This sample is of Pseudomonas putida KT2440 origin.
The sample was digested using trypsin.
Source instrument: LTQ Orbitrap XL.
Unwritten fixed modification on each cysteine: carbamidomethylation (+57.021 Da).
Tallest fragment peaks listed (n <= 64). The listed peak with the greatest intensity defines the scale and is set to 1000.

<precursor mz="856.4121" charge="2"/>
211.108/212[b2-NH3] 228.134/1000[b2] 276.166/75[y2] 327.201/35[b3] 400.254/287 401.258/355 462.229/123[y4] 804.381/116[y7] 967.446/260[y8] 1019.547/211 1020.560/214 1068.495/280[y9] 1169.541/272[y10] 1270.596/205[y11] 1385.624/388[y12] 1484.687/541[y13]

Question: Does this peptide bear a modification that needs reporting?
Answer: No modifications to list.

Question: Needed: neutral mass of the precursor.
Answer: That works out to 1710.810 Da: (m/z − 1.00728) × 2.

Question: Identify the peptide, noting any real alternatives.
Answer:
1) VQVDTTTYENVGETR | 99%

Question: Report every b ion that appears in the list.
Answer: b2 and b3.